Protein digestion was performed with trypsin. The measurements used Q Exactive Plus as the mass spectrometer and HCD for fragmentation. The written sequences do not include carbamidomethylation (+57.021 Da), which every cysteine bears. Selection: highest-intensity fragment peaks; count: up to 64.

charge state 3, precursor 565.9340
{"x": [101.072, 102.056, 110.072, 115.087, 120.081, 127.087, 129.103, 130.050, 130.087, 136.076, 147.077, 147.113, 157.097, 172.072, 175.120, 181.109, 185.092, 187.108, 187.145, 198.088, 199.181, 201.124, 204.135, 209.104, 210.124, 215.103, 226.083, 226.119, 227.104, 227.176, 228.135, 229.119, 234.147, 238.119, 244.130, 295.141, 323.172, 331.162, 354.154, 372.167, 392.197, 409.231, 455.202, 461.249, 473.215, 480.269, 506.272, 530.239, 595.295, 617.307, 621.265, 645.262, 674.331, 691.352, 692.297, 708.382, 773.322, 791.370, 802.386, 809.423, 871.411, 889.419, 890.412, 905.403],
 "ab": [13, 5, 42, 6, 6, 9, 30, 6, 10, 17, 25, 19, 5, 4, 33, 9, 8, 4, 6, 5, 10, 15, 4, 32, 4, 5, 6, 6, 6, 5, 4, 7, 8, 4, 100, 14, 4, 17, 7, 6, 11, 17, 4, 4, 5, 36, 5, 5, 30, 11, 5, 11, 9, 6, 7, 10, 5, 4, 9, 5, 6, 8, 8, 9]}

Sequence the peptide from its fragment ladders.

Charge 3+ and m/z 565.9340 put the neutral mass of the precursor at 1694.780 Da.

y series from the C-terminal end, starting value H2O + H+ (19.018):
y1 175.120: +156.102 = R
y3 409.231: +234.111 = a mass that would fit A + Y, or F + S, or H + P
y4 480.269: +71.038 = A
y5 595.295: +115.026 = D
y6 708.382: +113.087 = L/I
y7 809.423: +101.041 = T
From the last y ion to the whole peptide (MH+): 886.36 = unidentified residues

Start at 1.007 (a proton) and follow the b series from the N-terminus:
b2 209.104: +208.097 = a mass that would fit A + H
b3 372.167: +163.063 = Y
b4 473.215: +101.048 = T
b5 530.239: +57.024 = G
b6 645.262: +115.023 = D
b7 773.322: +128.060 = Q

b 773.322 plus y 809.423 differs from the neutral mass plus two protons by 114.05 = N

Result: <208.097>YTGDQNTLDA<234.111>R, incomplete where a mass is shown. Each L may be isoleucine.

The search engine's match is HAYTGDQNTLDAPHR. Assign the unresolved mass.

Gap 208.097 -> HA (208.096)
Gap 234.111 -> PH (234.112)
Peptide mass: 1694.776 Da (calculated).

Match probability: 99%
Annotation: {"101.07": "imm(Q)", "110.07": "imm(H)", "136.08": "imm(Y)", "175.12": "y1", "181.11": "a2", "201.12": "LD-CO internal", "209.10": "b2", "229.12": "LD internal", "354.15": "b3-H2O", "372.17": "b3", "409.23": "y3", "455.20": "b4-H2O", "473.22": "b4", "480.27": "y4", "530.24": "b5", "595.30": "y5", "645.26": "b6", "691.35": "y6-NH3", "708.38": "y6", "773.32": "b7", "809.42": "y7"}